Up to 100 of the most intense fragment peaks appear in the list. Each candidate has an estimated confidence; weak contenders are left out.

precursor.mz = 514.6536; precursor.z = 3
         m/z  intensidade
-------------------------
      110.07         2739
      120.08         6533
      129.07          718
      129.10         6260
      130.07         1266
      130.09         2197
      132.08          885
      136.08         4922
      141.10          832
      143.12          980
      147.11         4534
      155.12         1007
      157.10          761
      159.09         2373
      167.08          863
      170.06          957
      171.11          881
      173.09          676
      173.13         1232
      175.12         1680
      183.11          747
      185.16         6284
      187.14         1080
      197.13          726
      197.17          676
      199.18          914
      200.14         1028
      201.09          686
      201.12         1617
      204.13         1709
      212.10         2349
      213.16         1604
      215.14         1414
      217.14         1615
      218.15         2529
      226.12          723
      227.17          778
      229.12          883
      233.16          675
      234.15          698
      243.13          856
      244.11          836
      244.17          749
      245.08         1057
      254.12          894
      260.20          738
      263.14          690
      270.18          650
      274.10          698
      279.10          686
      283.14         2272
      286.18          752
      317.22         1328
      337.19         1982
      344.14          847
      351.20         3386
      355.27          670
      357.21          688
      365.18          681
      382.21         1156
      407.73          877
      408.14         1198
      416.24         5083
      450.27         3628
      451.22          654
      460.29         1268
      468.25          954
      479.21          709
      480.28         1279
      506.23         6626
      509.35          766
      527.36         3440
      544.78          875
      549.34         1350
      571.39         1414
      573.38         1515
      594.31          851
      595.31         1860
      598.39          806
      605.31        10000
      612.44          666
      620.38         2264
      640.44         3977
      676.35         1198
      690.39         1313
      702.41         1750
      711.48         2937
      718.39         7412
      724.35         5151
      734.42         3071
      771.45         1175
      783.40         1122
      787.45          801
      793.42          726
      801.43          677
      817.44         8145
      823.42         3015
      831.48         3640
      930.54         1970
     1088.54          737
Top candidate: KLITALAPNAVVFGK (confidence 99%)
PTMs: none
Precursor mass error: +3.2 ppm
Measured neutral mass: 1540.939 Da
Marked peaks:
ion	m/z
immonium F	120.08
y1-H2O	129.10
y1-NH3	130.09
y1	147.11
y2	204.13
internal-AVV	270.18
internal-APN	283.14
internal-ITA	286.18
y3	351.20
b3	355.27
internal-TALA	357.21
internal-PNAV	382.21
y8-NH3++	407.73
y8++	416.24
y4	450.27
b5-H2O	509.35
b5	527.36
y5	549.34
y6	620.38
b6	640.44
b7	711.48
y7	734.42
y8	831.48
Looks chimeric with: YRADVLVEDYVAK [z=3] - y2 218.15, y3 317.22, y4 480.28, b4 506.23, y5 595.31, b5 605.31, b6 718.39, y6 724.35, y7 823.42

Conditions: Sampled organism(s): Maribacter sp. MAR_2009_72. Recorded for this sample: strain: MAR_2009_72 (DSM 29384); material: cells; medium: HaHa_100V with 0.3 g/L casamino acids; treatment: galactose; dose: 2 g/L; time: harvest at OD600 0.25. Enzyme: trypsin. Mass spectrometer: Q Exactive HF. Fragmentation method: HCD.